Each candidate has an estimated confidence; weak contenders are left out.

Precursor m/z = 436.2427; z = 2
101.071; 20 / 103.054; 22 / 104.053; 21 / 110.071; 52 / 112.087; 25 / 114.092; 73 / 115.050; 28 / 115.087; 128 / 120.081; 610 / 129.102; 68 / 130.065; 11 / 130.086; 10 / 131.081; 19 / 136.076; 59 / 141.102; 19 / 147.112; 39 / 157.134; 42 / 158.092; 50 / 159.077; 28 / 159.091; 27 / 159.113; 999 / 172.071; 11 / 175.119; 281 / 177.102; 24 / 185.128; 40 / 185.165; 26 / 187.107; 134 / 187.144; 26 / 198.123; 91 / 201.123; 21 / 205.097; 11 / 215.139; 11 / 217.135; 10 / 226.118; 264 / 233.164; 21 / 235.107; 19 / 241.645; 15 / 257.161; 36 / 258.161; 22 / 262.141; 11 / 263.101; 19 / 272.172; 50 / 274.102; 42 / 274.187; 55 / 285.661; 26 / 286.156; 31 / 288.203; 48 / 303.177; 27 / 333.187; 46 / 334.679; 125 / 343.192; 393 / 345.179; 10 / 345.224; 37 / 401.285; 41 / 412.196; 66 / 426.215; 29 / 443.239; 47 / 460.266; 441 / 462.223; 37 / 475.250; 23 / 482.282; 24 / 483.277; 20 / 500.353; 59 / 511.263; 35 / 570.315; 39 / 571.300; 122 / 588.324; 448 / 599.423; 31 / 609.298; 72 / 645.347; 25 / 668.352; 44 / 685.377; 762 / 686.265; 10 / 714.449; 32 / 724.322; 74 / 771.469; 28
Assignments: y1 175.119, y2 274.187, y3 460.266, y4 588.324, y5 685.377, y5^2+ 343.192, b2 187.107, y1-NH3 158.092, y2-NH3 257.161, y3-NH3 443.239, y4-H2O 570.315, y4-NH3 571.300, y4-NH3^2+ 286.156, y5-NH3 668.352, y5-NH3^2+ 334.679, a2 159.113, int. PQ-CO 198.123, int. PQ 226.118, int. PQW 412.196, int. VPQW 511.263, immonium Q 101.071, immonium R-NH3 112.087, immonium W 159.091
Proposed peptides: {"SVPQWVR": 0.99}
Modifications: none | Elemental formula: C40H62N12O10 | Mass error: -0.4 ppm | Share of listed intensity explained: 66% | Bonds covered: 5 of 6 | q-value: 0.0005 | Protein: Large ribosomal subunit protein eL39 (RpL39, O16130) | Protein positions: 22-28 | Order not fixed by the main ion series: S1-V2

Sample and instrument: Sample from Drosophila melanogaster. The proteins had been digested by trypsin. The fragmentation method was HCD, and the measurements were made on Q Exactive.